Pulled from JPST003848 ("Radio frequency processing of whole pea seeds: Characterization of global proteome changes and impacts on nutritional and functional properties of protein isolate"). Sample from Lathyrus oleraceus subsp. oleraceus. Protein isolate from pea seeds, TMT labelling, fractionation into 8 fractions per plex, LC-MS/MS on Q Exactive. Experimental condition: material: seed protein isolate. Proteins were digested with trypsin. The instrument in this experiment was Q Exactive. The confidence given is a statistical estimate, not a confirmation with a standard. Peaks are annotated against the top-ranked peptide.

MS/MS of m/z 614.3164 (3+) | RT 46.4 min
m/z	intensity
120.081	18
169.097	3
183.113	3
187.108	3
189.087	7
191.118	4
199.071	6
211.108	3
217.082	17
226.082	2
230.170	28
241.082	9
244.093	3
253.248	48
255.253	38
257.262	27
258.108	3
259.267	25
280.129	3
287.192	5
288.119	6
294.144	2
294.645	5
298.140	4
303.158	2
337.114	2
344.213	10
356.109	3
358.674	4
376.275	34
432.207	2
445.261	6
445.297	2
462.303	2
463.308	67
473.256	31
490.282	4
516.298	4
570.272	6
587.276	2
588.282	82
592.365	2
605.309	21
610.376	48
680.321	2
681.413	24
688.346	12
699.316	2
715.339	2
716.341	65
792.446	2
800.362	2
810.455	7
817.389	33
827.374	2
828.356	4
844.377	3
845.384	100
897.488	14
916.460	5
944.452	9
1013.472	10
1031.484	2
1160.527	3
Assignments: 376.275 = y(1) +K(tmt) | 463.308 = y(2) +S | 610.376 = y(3) +F | 681.413 = y(4) +A | 810.455 = y(5) +E | 897.488 = y(6) +S | 287.192 = b(1) +(tmt)-G | 344.213 = b(2) +G | 473.256 = b(3) +E | 588.282 = b(4) +D | 716.341 = b(5) +Q | 845.384 = b(6) +E | 944.452 = b(7) +V | 1031.484 = b(8) +S | 1160.527 = b(9) +E | 445.297 = y(2)-18 | 592.365 = y(3)-18 | 792.446 = y(5)-18 | 570.272 = b(4)-18 | 699.316 = b(5)-17 | 827.374 = b(6)-18 | 828.356 = b(6)-17 | 1013.472 = b(8)-18 | 445.261 = a(3) | 688.346 = a(5) | 817.389 = a(6) | 916.460 = a(7) | 169.097 = int. VS-18 | 187.108 = int. VS | 189.087 = int. SE-28 | 199.071 = int. SE-18 | 217.082 = int. SE | 244.093 = int. DQ | 258.108 = int. QE | 288.119 = int. SEA | 120.081 = immonium F | 230.170 = tag ion
Top hit: (tmt)-GGEDQEVSEAFSK(tmt) (0.99)
Modified residues: a TMT 6/10/11-plex tag on the N-terminus and a TMT 6/10/11-plex tag on K13
Chemical formula: C73[13C]8H127N17[15N]2O29
Precursor error: +1.0 ppm
Explained intensity: 75%
Bonds covered: 12 of 12
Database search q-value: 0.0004
Taxon: Pisum sativum
Observed mass: 1839.927 Da
Order not fixed by the main ion series: none